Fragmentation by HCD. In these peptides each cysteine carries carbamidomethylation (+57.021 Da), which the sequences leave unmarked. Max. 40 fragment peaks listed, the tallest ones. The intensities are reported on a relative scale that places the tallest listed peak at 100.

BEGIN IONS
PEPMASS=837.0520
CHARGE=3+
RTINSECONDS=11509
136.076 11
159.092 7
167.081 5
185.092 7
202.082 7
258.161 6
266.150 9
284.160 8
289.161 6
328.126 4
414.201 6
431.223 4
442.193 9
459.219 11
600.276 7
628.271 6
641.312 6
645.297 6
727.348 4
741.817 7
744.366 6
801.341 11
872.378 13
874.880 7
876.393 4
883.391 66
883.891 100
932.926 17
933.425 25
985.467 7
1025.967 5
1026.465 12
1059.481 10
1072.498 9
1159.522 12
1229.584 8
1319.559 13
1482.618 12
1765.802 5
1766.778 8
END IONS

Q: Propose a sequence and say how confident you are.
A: GSSNLWVPSVYCSSLACTNHNR - very strong, 99%

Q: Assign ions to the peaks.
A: 136.08 (imm(Y)), 159.09 (imm(W)), 167.08 (int. PS-H2O), 185.09 (int. PS), 202.08 (int. SN), 266.15 (int. VPS-H2O), 284.16 (int. VPS), 289.16 (y2), 328.13 (b4-H2O), 431.22 (a5), 442.19 (b5-NH3), 459.22 (b5), 628.27 (b6-NH3), 641.31 (y5), 645.30 (b6), 727.35 (b7-NH3), 741.82 (y12++), 744.37 (b7), 801.34 (y6), 872.38 (y7), 874.88 (y15-NH3++), 883.39 (y15++), 883.89 (y15++ 13C), 932.93 (y16++), 933.43 (y16++ 13C), 985.47 (y8), 1025.97 (y17++), 1072.50 (y9), 1159.52 (y10), 1319.56 (y11), 1482.62 (y12)